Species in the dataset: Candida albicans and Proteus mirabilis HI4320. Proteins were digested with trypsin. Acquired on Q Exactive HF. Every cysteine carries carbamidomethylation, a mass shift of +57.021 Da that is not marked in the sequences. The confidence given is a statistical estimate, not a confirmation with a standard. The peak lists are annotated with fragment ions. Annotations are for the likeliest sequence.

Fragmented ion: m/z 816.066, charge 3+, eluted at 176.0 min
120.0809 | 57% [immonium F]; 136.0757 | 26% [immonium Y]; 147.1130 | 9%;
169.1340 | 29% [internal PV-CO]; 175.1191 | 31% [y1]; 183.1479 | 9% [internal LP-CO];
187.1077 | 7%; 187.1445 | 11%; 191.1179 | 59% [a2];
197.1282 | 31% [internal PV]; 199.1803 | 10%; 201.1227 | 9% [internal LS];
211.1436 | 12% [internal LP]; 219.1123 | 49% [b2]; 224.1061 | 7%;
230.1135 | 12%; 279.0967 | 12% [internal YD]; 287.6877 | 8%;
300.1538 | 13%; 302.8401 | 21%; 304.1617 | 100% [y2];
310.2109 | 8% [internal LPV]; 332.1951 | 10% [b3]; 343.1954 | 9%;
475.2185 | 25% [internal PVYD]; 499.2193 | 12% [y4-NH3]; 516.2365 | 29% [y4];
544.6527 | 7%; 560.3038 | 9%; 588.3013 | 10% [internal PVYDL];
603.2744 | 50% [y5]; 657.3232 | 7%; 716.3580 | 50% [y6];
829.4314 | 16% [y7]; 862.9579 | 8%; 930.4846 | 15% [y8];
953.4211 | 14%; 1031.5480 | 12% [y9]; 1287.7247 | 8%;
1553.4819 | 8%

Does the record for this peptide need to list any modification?
No, nothing to report.

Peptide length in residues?
Its length is 21 residues.

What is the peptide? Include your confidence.
AFLPVYDLSYDMTTLLSPDER
How sure: confident

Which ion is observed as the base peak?
At m/z 304.1617: y2, corresponding to the last 2 residues (ER), charge 1+.

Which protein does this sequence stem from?
Universal stress protein E (uspE, B4ETT2, Proteus mirabilis), residues 37 to 57.